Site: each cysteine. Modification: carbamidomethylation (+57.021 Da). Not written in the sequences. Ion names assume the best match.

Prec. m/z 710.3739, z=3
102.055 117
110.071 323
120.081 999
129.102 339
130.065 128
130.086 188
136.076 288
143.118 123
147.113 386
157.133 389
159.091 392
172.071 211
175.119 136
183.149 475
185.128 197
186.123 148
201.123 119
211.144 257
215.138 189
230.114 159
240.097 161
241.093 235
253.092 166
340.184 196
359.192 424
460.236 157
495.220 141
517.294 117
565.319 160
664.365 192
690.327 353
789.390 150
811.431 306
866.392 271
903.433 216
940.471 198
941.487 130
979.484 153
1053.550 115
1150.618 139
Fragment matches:
147.113	y1
517.294	y4
664.365	y5
811.431	y6
940.471	y7
1053.550	y8
1150.618	y9
172.071	b2
866.392	b8
979.484	b9
129.102	y1-H2O
130.086	y1-NH3
241.093	b3-H2O
183.149	internal IP-CO
201.123	internal SI
211.144	internal IP
253.092	internal HD
340.184	internal PLE
495.220	internal IEHD
102.055	Imm-E
110.071	Imm-H
120.081	Imm-F
Candidate sequences:
1. NGSIIEHDIPLEFFEQLK	0.90
Molecular formula: C98H149N23O30; Matched intensity: 59%; Cleavages seen: 9 of 17; Termini: one end was not made by the enzyme; Residues the ladder does not order: N1-G2, S3-D8, E15-L17

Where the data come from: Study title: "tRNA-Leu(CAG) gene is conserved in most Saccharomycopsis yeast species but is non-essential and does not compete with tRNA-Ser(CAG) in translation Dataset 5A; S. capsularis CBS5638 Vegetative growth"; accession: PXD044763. Sample origin: Saccharomycopsis capsularis. The study asks whether the tRNA-Leu(CAG) gene retained in Saccharomycopsis yeasts takes part in translation of CUG codons, which are normally read as serine. This dataset holds proteomics of S. capsularis strain CBS5638 grown vegetatively, with peptide fractions and a whole cell lysate analysed to check whether CUG sites are translated as Ser or Leu. Sample details: strain: CBS5638; material: cells; time: 3 days (vegetative growth); medium: YPD agar. For digestion, trypsin was used. Acquired on Q Exactive. Peaks come from MaxQuant's processed lists, in which most multiply charged fragments are given as 1+.